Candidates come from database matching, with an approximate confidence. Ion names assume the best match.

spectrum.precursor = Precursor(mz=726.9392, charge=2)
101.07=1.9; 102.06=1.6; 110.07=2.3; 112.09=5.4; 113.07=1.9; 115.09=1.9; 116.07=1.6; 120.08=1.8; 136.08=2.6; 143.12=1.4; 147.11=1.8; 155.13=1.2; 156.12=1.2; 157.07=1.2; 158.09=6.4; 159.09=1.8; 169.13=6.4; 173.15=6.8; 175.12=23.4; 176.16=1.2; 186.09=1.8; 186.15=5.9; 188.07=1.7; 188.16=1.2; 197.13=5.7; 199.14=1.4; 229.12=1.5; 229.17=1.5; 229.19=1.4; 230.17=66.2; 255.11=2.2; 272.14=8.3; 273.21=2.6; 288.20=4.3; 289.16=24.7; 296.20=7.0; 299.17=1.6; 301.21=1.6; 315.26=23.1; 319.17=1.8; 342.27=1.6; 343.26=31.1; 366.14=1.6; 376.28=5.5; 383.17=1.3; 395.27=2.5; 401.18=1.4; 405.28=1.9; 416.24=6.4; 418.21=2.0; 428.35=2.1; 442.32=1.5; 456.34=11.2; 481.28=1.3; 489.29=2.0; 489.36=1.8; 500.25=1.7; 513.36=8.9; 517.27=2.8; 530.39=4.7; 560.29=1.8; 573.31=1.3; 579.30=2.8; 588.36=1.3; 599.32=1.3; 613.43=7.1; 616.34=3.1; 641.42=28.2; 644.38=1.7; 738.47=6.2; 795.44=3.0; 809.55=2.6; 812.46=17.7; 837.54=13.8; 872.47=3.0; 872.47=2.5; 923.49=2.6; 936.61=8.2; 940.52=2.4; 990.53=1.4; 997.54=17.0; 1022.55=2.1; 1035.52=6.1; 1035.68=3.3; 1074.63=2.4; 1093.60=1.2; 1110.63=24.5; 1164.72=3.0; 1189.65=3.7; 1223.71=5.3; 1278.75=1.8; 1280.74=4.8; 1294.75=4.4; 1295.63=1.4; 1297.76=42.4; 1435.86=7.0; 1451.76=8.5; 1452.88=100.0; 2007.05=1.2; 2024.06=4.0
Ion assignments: p (1452.88) | tag ion (230.17) | b1 (343.26) | b4 (641.42) | y2 (289.16) | y10 (1110.63) | y1 (175.12) | a1 (315.26) | y7 (812.46) | y9 (997.54) | b6 (837.54) | b2 (456.34) | b3 (513.36) | y2-NH3 (272.14) | b7 (936.61) | a4 (613.43) | int(PVV) (296.20) | int(PV-CO) (169.13) | y1-NH3 (158.09) | b5 (738.47) | int(PV) (197.13) | imm R-NH3 (112.09) | b8 (1035.68) | y5 (616.34) | b9 (1164.72) | y7-NH3 (795.44) | y4 (517.27) | y8-NH3 (923.49) | a6 (809.55) | int(PVVV) (395.27) | y8 (940.52) | a2 (428.35) | y3 (418.21) | imm Q (101.07) | int(GQ) (186.09) | y4-NH3 (500.25) | imm E (102.06) | int(LGQ) (299.17) | int(VE) (229.12) | y3-NH3 (401.18) | int(VV) (199.14) | y5-NH3 (599.32) | y10-NH3 (1093.60)
Peptide call: [TMT6plex]-ILGQPVVVENR
ID confidence: fair
Lower-ranked matches: [TMT6plex]-LLGQPVVVENR, speculative

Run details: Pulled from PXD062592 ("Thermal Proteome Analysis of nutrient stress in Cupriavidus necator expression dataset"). Species of origin: Cupriavidus necator H16. The sample: strain: H16; material: cells. Protein digestion was performed with trypsin. Instrument of acquisition: Q Exactive. Where isotope peaks gave a fragment's charge, it was converted to its singly charged m/z.